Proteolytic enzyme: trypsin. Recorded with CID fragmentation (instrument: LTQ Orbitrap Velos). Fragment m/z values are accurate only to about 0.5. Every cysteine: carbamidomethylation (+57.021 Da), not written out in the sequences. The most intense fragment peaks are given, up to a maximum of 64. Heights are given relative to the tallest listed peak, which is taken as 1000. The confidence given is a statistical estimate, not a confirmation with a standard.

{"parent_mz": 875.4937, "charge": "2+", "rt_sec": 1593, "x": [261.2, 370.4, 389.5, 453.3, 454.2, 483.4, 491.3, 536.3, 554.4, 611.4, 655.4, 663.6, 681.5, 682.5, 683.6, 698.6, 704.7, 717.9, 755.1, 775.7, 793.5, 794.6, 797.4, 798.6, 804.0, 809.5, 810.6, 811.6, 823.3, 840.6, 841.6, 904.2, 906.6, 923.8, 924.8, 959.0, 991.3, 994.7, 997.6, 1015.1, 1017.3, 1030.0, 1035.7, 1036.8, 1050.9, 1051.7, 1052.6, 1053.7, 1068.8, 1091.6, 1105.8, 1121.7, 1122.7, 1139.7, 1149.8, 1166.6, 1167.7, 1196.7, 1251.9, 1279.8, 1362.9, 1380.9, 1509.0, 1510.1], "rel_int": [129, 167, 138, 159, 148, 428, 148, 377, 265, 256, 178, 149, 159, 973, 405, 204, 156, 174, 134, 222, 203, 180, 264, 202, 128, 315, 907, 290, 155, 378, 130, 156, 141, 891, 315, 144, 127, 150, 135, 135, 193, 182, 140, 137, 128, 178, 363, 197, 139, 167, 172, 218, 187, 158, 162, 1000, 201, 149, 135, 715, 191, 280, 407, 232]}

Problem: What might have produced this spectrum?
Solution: LQTQLNELQAQLSQK[Label:13C(6)15N(2)]
Confidence: secure

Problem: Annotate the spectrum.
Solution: 370.4 (y3), 483.4 (y4), 611.4 (y5), 682.5 (y6), 810.6 (y7), 923.8 (y8), 1052.6 (y9), 1166.6 (y10), 1279.8 (y11), 704.7 (y12^2), 1509.0 (y13), 755.1 (y13^2), 698.6 (b6), 1068.8 (b9), 1139.7 (b10), 1380.9 (b12), 793.5 (y7-NH3), 906.6 (y8-NH3), 1035.7 (y9-NH3), 1149.8 (y10-NH3), 453.3 (b4-H2O), 681.5 (b6-NH3), 809.5 (b7-H2O), 1051.7 (b9-NH3), 1121.7 (b10-H2O), 1362.9 (b12-H2O), 683.6 (y6 iso1), 811.6 (y7 iso1), 924.8 (y8 iso1), 1053.7 (y9 iso1), 1167.7 (y10 iso1), 1510.1 (y13 iso1)

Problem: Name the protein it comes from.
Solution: Nuclear mitotic apparatus protein 1 (Numa1, E9Q7G0), residues 1571 to 1585.

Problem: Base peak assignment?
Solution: The peak at m/z 1166.6 is y10: the last 10 residues (NELQAQLSQK), charge 1+.